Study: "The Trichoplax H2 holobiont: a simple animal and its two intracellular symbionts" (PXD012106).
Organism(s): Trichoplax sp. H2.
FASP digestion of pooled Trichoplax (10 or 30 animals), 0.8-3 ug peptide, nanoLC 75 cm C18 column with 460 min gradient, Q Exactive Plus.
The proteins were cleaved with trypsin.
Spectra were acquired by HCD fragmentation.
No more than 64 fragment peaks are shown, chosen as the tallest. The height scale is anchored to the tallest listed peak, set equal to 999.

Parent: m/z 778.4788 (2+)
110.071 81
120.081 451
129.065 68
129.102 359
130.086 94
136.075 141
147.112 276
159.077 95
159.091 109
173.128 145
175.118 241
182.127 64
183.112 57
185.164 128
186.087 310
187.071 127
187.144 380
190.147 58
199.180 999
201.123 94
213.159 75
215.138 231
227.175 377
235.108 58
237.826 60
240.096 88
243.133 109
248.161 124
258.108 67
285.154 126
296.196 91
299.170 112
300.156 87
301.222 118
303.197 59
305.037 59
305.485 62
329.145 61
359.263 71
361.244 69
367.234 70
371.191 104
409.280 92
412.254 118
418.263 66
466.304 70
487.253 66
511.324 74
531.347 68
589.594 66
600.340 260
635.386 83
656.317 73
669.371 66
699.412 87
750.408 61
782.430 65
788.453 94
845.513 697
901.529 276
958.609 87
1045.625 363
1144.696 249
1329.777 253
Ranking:
1. LLGQVSIPLFELVK - 99%
Chemical formula: C75H126N16O19 | Precursor mass error: +2.9 ppm | Explained intensity: 62% | Backbone bonds with an ion: 6 of 13 | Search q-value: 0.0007 | Protein match: C2 domain-containing protein (TRIADDRAFT_58489, B3S2U9) | Precursor neutral mass: 1554.943 Da
Labelled peaks: a2 at 199.18; y7 at 845.51; F immonium at 120.08; b2 at 227.18; y9 at 1045.63; y1-H2O at 129.10; internal GQ at 186.09; y1 at 147.11; internal PLFEL at 600.34; y12 at 1329.78; y10 at 1144.70; internal EL-CO at 215.14; internal SI-CO at 173.13; internal LV-CO at 185.16; internal GQV at 285.15; b4 at 412.25; internal LGQ at 299.17; internal EL at 243.13; internal SI at 201.12; y1-NH3 at 130.09; internal LV at 213.16; b5 at 511.32; y3 at 359.26; internal PLFE at 487.25; internal SI-H2O at 183.11
Likely also present: DALEQVIQELGITK, 2+, precursor 778.93. Ions: b2 at 187.07; y2 at 248.16; b3 at 300.16; y3 at 361.24; y4 at 418.26; y5 at 531.35; y7 at 788.45; y8 at 901.53